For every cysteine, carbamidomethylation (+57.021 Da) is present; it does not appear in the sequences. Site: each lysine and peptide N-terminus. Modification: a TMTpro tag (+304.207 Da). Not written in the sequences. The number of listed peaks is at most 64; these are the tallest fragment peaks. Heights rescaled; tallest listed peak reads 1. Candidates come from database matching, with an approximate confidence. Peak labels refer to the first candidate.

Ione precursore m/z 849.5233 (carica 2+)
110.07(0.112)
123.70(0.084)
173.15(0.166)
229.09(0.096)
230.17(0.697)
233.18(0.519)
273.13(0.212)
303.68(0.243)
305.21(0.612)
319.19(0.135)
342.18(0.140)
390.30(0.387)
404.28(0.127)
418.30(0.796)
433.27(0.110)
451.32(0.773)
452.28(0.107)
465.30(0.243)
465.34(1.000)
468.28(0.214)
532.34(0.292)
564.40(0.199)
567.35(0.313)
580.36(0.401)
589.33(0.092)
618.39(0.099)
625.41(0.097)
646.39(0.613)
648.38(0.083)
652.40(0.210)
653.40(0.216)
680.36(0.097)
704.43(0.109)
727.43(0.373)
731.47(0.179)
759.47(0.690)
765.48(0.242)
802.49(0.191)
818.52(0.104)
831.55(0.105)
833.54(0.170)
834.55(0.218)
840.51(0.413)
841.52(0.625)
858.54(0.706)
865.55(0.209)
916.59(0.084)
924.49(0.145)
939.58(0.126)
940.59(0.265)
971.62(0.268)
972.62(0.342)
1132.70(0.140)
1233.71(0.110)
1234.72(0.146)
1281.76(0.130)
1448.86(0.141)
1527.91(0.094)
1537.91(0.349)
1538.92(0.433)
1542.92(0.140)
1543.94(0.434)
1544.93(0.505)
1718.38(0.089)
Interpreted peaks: no ion series assigned
Possible sequences: no reliable match
Neutral mass: 1697.032 Da

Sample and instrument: This one is from Homo sapiens. The proteins underwent trypsin digestion. How were the spectra acquired? On Q Exactive HF, using HCD.